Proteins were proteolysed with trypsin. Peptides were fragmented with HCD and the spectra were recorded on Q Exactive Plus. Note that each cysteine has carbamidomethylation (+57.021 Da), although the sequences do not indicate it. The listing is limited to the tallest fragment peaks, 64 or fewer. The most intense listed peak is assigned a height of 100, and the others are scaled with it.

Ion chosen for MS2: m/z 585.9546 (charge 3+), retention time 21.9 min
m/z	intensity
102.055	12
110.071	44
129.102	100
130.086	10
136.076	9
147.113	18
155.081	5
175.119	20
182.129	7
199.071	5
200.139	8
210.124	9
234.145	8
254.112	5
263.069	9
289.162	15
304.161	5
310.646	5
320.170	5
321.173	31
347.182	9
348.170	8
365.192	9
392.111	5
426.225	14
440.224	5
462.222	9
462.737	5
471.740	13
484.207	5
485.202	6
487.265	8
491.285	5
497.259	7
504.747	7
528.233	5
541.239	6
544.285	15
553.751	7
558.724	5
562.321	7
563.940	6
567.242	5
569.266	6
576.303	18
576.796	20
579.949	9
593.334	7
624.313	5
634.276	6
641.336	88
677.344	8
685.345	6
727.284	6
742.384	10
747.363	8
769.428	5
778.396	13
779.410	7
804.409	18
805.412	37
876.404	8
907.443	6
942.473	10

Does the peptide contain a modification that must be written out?
No, none to report.

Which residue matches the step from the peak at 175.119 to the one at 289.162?
Peak-to-peak difference 114.043; matches asparagine (N), residue mass 114.043.

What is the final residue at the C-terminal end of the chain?
Arginine, R.

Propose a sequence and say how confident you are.
EEKDQDELKPGPTNR, probability 0.99

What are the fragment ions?
y1	175.12
y2	289.16
y4	487.27
y5	544.29
y6	641.34
y6^2+	321.17
y7	769.43
y12^2+	685.35
y6-NH3	624.31
b4-H2O	484.21
b6-H2O	727.28
a1	102.06
precursor-H2O^3+	579.95